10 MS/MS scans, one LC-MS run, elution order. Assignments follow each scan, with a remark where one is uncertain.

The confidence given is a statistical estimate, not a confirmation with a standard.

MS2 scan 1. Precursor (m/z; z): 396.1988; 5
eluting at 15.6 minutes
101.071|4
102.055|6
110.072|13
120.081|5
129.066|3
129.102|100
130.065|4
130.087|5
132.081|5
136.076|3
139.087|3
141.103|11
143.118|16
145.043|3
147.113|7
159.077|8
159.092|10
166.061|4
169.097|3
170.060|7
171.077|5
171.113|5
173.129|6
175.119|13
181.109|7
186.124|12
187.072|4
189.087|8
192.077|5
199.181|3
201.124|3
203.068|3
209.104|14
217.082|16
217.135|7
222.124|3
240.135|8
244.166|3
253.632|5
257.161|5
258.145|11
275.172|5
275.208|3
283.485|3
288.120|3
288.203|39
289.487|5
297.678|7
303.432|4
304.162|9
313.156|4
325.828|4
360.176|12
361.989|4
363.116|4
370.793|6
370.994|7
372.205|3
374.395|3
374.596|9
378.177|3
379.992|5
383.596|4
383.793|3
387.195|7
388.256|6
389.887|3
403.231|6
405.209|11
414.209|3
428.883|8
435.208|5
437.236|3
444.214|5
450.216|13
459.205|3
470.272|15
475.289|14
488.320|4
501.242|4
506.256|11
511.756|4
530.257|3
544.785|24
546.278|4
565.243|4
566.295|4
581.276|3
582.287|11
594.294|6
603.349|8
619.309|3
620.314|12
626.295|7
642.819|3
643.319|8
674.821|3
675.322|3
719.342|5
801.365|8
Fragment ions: 175.119 = y1, 304.162 = y2, 405.209 = y3, 506.256 = y4, 253.632 = y4^2, 643.319 = y5, 325.828 = y7^3, 626.295 = y9^2, 674.821 = y10^2, 450.216 = y10^3, 186.124 = b2, 372.205 = b3, 501.242 = b4, 437.236 = b7^2, 387.195 = y3-H2O, 313.156 = y5-H2O^2, 594.294 = y9-CH4SO^2, 642.819 = y10-CH4SO^2, 169.097 = b2-NH3, 102.055 = Imm-E, 110.072 = Imm-H, 120.081 = Imm-F, 159.092 = Imm-W, 675.322 = y10^2 isotope
Proposed peptide: GKWEKPFEM(ox)K(cam)HTTER
Assignment confidence: 55%
Not ruled out: GKWEKPFE(cam)M(ox)KHTTER [15%]; something unlisted [30%]

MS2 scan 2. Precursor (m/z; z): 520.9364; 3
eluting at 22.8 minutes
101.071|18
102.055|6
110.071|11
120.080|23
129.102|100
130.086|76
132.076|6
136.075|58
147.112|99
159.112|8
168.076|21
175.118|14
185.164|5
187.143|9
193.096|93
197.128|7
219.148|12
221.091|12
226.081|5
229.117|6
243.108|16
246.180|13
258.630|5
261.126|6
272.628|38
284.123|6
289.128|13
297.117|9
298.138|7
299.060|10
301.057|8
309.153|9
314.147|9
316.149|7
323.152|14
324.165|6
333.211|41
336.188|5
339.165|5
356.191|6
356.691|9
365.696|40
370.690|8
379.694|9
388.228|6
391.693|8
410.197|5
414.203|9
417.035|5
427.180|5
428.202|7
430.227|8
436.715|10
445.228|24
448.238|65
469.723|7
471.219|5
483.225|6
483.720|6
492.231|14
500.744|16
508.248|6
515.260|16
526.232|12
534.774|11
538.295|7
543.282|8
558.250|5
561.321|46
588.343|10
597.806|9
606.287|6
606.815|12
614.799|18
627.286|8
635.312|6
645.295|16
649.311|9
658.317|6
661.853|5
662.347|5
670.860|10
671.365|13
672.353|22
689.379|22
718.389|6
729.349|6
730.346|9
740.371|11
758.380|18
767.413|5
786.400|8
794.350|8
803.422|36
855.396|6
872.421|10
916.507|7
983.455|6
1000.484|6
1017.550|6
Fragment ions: 147.112 = y1, 246.180 = y2, 333.211 = y3, 448.238 = y4, 561.321 = y5, 689.379 = y6, 803.422 = y7, 916.507 = y8, 1017.550 = y9, 670.860 = y11^2, 221.091 = b2, 272.628 = b4^2, 645.295 = b5, 323.152 = b5^2, 758.380 = b6, 379.694 = b6^2, 872.421 = b7, 436.715 = b7^2, 1000.484 = b8, 500.744 = b8^2, 614.799 = b10^2, 658.317 = b11^2, 129.102 = y1-H2O, 130.086 = y1-NH3, 430.227 = y4-H2O, 671.365 = y6-H2O, 672.353 = y6-NH3, 336.188 = y6-H2O^2, 786.400 = y7-NH3, 661.853 = y11-H2O^2, 662.347 = y11-NH3^2, 627.286 = b5-H2O, 314.147 = b5-H2O^2, 740.371 = b6-H2O, 370.690 = b6-H2O^2, 855.396 = b7-NH3, 428.202 = b7-NH3^2, 983.455 = b8-NH3, 492.231 = b8-NH3^2, 606.287 = b10-NH3^2, 649.311 = b11-H2O^2, 193.096 = a2, 515.260 = precursor-NH3^3, 229.117 = int(ID), 243.108 = int(NQ), 298.138 = int(IDS-H2O), 316.149 = int(IDS), 324.165 = int(K(cm)H), 356.191 = int(LNQ), 471.219 = int(NQID), 538.295 = int(K(cm)HTL), 101.071 = Imm-Q, 110.071 = Imm-H, 136.075 = Imm-Y
Proposed peptide: GYK(cm)HTLNQIDSVK
Assignment confidence: 70%
Not ruled out: something unlisted [30%]

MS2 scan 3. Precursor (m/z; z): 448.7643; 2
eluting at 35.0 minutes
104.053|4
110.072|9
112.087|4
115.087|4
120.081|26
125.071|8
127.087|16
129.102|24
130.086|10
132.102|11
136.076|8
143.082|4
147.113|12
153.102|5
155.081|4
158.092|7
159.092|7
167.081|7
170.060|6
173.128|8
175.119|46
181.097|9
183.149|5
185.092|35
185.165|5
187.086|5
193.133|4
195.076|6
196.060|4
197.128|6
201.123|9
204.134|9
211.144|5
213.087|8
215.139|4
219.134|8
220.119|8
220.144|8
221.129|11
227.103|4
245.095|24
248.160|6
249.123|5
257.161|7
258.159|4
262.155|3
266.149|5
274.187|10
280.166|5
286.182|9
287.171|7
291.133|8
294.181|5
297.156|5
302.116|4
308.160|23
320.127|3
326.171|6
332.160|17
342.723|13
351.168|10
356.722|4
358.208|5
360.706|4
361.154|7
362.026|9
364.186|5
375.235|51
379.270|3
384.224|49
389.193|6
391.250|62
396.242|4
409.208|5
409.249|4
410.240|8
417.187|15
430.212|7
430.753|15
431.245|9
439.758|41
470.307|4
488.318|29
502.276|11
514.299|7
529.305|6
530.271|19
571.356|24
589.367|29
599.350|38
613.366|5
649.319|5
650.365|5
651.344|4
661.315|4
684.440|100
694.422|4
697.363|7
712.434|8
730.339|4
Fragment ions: 175.119 = y1, 274.187 = y2, 375.235 = y3, 488.318 = y4, 571.356 = y5, 286.182 = y5^2, 684.440 = y6, 342.723 = y6^2, 391.250 = y7^2, 213.087 = b2, 326.171 = b3, 409.208 = b4, 158.092 = y1-NH3, 257.161 = y2-NH3, 358.208 = y3-NH3, 470.307 = y4-H2O, 195.076 = b2-H2O, 308.160 = b3-H2O, 185.092 = a2, 439.758 = precursor-H2O^2, 173.128 = int(TV-CO), 183.149 = int(PL-CO), 197.128 = int(LT(-h2o)), 201.123 = int(TV), 211.144 = int(PL), 215.139 = int(IT), 294.181 = int(PLT(-h2o)), 112.087 = Imm-R-NH3
Proposed peptide: DPLT(-h2o)ITVR
Assignment confidence: 90%
Formula: C40H69N11O12
Protein match: Complement C3 (C3, Q2UVX4)
Location: 416-423
Stretches of unproven order: none

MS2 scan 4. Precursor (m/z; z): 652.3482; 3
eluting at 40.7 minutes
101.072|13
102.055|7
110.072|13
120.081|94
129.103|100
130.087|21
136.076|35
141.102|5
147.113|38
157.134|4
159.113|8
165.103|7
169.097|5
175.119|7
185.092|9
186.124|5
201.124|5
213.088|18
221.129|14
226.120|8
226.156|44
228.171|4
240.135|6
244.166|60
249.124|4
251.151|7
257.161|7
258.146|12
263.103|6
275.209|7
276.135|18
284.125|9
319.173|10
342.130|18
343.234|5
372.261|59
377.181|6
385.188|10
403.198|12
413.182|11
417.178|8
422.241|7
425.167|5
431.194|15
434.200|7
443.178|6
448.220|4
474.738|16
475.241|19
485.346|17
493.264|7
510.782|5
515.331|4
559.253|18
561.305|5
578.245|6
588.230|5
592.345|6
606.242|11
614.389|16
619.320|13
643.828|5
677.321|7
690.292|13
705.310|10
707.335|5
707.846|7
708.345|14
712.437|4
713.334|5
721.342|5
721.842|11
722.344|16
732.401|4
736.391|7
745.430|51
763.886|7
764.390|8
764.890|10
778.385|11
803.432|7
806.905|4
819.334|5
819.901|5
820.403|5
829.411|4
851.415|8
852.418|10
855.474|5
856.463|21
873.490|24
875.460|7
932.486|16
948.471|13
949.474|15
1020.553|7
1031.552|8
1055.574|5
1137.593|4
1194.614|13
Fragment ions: 175.119 = y1, 319.173 = y3, 434.200 = y4, 619.320 = y5, 732.401 = y6, 803.432 = y7, 932.486 = y8, 1031.552 = y9, 1194.614 = y10, 228.171 = b2, 561.305 = b5, 417.178 = y4-NH3, 102.055 = Imm-E, 120.081 = Imm-F, 136.076 = Imm-Y
Proposed peptide: VKDFATVYVEAIK(cam)DSGR
Assignment confidence: 75%
Not ruled out: something unlisted [25%]

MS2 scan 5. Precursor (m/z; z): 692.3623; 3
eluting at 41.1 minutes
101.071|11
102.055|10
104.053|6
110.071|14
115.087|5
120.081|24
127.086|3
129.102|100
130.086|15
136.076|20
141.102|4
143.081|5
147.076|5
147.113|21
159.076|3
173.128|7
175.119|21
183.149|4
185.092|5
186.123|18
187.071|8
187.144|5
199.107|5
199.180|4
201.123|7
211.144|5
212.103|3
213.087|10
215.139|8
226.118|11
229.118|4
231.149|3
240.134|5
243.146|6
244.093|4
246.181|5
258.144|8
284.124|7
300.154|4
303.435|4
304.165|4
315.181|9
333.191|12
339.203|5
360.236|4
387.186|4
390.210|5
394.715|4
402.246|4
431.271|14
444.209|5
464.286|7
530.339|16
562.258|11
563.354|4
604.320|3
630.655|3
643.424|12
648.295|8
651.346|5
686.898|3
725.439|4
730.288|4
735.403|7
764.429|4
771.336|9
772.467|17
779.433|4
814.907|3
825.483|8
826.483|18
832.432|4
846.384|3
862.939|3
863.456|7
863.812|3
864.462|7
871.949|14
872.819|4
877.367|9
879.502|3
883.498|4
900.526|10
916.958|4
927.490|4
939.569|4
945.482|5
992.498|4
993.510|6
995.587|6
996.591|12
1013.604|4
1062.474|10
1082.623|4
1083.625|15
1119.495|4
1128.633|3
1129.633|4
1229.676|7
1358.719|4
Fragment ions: 175.119 = y1, 360.236 = y2, 431.271 = y3, 530.339 = y4, 643.424 = y5, 772.467 = y6, 900.526 = y7, 1013.604 = y8, 1128.633 = y9, 1229.676 = y10, 1358.719 = y11, 871.949 = y15^2, 945.482 = y16^2, 630.655 = y16^3, 186.123 = b2, 333.191 = b3, 846.384 = b8, 1062.474 = b10, 883.498 = y7-NH3, 995.587 = y8-H2O, 996.591 = y8-NH3, 814.907 = y14-NH3^2, 862.939 = y15-H2O^2, 315.181 = b3-H2O, 284.124 = int(PDA), 101.071 = Imm-Q, 102.055 = Imm-E, 120.081 = Imm-F, 1129.633 = y9 isotope
Proposed peptide: GKFPDATETDLQELVAK(cam)R
Assignment confidence: 90%
Formula: C90H147N25O31
Protein match: Vitamin D-binding protein (GC, Q3MHN5)
Location: 427-444
Stretches of unproven order: G1-K2, P4-T7

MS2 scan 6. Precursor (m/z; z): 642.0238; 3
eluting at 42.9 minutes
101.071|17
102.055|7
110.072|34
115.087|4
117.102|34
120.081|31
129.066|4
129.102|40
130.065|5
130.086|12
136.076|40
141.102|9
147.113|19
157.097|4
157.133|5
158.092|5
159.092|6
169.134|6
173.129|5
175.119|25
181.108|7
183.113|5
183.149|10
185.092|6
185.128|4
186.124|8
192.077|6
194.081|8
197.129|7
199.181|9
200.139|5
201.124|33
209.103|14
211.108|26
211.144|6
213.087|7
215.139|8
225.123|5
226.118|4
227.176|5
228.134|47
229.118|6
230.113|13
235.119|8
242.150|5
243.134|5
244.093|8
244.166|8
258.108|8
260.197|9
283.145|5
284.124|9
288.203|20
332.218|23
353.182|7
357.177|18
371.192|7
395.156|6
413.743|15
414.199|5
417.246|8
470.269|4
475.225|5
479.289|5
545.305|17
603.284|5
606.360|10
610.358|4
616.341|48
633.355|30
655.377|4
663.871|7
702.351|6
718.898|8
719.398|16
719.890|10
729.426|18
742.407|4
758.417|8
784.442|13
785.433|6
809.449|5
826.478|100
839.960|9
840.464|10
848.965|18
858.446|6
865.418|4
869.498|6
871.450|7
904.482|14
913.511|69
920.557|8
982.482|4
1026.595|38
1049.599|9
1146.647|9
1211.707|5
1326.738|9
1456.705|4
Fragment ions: 175.119 = y1, 288.203 = y2, 417.246 = y3, 545.305 = y4, 616.341 = y5, 729.426 = y6, 826.478 = y7, 413.743 = y7^2, 913.511 = y8, 1026.595 = y9, 1211.707 = y10, 606.360 = y10^2, 1326.738 = y11, 663.871 = y11^2, 784.442 = y13^2, 848.965 = y14^2, 228.134 = b2, 357.177 = b3, 158.092 = y1-NH3, 809.449 = y7-NH3, 718.898 = y12-H2O^2, 839.960 = y14-H2O^2, 904.482 = y15-NH3^2, 211.108 = b2-NH3, 200.139 = a2, 157.097 = int(SP-CO), 157.133 = int(LA-CO), 173.129 = int(LS-CO), 183.113 = int(LS-H2O), 183.149 = int(PL-CO), 185.092 = int(SP), 185.128 = int(LA), 201.124 = int(LS), 211.144 = int(PL), 215.139 = int(EL-CO), 225.123 = int(EL-H2O), 230.113 = int(QE-CO), 242.150 = int(LQ), 243.134 = int(EL), 244.093 = int(QD), 258.108 = int(QE), 353.182 = int(QEL-H2O), 371.192 = int(QEL), 101.071 = Imm-Q, 102.055 = Imm-E, 840.464 = y14-H2O^2 isotope
Proposed peptide: VQELQDK(cam)LSPLAQELR
Assignment confidence: 90%
Formula: C83H142N24O28
Protein match: Apolipoprotein A-I (APOA1, P15497)
Location: 157-172
Stretches of unproven order: V1-Q2, L4-Q5

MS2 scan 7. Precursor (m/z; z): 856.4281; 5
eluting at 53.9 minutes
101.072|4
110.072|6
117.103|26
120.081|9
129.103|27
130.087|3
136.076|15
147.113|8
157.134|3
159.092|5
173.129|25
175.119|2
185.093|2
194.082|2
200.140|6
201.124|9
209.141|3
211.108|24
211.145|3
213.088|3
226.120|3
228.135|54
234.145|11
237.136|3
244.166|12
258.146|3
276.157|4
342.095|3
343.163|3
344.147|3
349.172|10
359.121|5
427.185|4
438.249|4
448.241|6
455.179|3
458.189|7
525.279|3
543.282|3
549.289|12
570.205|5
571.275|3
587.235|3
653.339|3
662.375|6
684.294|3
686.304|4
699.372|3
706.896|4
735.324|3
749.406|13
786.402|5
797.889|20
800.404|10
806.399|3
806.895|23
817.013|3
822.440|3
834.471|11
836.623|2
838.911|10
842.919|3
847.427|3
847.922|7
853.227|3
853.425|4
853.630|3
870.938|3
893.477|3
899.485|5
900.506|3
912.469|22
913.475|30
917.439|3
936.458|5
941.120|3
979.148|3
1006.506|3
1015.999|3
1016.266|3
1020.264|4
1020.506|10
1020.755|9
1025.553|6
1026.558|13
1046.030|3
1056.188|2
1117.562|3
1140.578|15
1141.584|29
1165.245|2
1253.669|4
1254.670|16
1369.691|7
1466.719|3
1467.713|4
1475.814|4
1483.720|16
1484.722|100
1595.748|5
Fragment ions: 147.113 = y1, 438.249 = y4, 525.279 = y5, 653.339 = y6, 800.404 = y7, 201.124 = b2, 258.146 = b3, 786.402 = b8, 899.485 = b9, 1117.562 = b10, 129.103 = y1-H2O, 130.087 = y1-NH3, 448.241 = y8-H2O^2, 853.425 = b15-H2O^2, 173.129 = a2, 101.072 = Imm-Q, 110.072 = Imm-H, 120.081 = Imm-F, 159.092 = Imm-W
Proposed peptide: TVGGKEDVIW(diox)ELLNHAQEHFGKDKPDNFQLFQSPHGK
Assignment confidence: 35%
Not ruled out: something unlisted [65%]

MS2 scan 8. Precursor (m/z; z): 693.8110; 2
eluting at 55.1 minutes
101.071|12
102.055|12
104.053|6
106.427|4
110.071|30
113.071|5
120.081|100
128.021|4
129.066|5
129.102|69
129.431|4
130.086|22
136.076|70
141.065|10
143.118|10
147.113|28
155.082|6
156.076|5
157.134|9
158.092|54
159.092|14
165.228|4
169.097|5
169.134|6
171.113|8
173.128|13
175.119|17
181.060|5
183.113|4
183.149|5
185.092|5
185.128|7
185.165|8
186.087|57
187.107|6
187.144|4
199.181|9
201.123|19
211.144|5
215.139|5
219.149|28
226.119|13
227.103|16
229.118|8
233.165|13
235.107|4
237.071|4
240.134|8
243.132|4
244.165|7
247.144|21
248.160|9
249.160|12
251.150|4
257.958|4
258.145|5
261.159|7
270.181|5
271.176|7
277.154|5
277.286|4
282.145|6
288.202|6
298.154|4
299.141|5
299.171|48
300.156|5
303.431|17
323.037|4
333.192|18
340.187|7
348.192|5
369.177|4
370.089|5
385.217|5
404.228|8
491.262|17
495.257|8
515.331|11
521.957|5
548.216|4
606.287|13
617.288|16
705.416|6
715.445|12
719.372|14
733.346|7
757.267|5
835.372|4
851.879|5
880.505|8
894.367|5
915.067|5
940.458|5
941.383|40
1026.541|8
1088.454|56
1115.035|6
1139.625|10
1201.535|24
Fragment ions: 147.113 = y1, 333.192 = y2, 404.228 = y3, 491.262 = y4, 606.287 = y5, 719.372 = y6, 941.383 = y7, 1088.454 = y8, 1201.535 = y9, 186.087 = b2, 299.171 = b3, 129.102 = y1-H2O, 130.086 = y1-NH3, 282.145 = b3-NH3, 158.092 = a2, 271.176 = a3, 157.134 = int(AL-CO), 185.128 = int(AL), 201.123 = int(LD-CO), 229.118 = int(LD), 233.165 = int(LF-CO), 261.159 = int(LF), 370.089 = int(FC(cys)), 120.081 = Imm-F, 159.092 = Imm-W
Proposed peptide: NALFC(cys)LDSAWK
Assignment confidence: 90%
Formula: C61H91N15O18S2
Protein match: Alpha-2-macroglobulin (A2M, Q7SIH1)
Location: 1160-1170
Stretches of unproven order: N1-A2

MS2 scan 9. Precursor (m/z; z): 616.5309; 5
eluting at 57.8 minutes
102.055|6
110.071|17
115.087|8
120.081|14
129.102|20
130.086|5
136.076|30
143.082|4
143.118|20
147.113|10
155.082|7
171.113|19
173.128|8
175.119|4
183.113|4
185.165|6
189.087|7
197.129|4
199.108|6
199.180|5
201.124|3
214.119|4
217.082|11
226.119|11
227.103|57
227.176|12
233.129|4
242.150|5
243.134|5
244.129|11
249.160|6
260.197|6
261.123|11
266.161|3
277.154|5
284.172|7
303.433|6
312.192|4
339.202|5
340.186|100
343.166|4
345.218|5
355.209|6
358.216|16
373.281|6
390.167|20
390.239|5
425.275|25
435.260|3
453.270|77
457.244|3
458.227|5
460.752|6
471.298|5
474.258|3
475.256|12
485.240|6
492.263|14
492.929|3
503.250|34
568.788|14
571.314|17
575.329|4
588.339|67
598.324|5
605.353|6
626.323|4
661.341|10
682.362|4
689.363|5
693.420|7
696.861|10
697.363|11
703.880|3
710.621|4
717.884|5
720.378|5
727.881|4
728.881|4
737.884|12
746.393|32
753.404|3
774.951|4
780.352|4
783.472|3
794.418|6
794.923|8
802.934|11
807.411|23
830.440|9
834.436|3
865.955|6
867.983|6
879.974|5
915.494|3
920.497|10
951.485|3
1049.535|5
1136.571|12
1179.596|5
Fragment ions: 147.113 = y1, 284.172 = y2, 355.209 = y3, 492.263 = y4, 605.353 = y5, 720.378 = y6, 807.411 = y7, 920.497 = y8, 460.752 = y8^2, 1049.535 = y9, 1136.571 = y10, 568.788 = y10^2, 689.363 = y13^2, 737.884 = y14^2, 171.113 = b2, 242.150 = b3, 783.472 = b8, 746.393 = b14^2, 802.934 = b15^2, 879.974 = b17^2, 915.494 = b18^2, 129.102 = y1-H2O, 130.086 = y1-NH3, 266.161 = y2-H2O, 474.258 = y4-H2O, 728.881 = y14-H2O^2, 143.118 = a2, 214.119 = int(AAA), 226.119 = int(PGA), 339.202 = int(LPGA), 102.055 = Imm-E, 110.071 = Imm-H
Proposed peptide: VAAALTK(cam)AVEHLDDLPGALSELSDLHAHK
Assignment confidence: 60%
Not ruled out: VAAALTKAVEH(cam)LDDLPGALSELSDLHAHK [5%]; something unlisted [35%]

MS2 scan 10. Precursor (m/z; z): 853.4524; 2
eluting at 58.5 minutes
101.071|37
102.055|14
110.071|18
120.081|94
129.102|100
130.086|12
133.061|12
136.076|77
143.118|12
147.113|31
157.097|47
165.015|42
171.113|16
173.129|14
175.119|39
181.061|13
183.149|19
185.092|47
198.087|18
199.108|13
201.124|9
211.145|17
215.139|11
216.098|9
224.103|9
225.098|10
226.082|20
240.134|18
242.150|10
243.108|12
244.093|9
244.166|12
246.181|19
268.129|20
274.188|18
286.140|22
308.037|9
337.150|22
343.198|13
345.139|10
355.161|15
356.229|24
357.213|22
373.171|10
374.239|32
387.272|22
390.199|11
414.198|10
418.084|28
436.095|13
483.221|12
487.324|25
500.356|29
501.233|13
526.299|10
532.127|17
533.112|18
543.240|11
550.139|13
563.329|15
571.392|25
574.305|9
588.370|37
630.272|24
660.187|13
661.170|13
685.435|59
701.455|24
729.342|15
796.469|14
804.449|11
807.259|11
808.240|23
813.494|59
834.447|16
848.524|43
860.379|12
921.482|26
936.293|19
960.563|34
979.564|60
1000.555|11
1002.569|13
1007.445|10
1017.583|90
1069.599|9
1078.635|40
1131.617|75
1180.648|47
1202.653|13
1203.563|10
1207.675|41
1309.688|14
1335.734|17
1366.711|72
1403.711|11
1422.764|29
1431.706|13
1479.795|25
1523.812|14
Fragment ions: nothing assigned
Proposed peptide: none found

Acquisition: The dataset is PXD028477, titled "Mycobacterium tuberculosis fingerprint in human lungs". Species listed for the study: Homo sapiens and Mycobacterium tuberculosis H37Rv. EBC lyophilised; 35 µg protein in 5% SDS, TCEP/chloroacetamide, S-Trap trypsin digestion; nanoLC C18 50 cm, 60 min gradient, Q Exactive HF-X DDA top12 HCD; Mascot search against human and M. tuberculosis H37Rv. The sample: material: exhaled breath condensate; extract: total protein, trypsin digest. Digestion was done with trypsin. Mass spectrometer used: Q Exactive HF-X.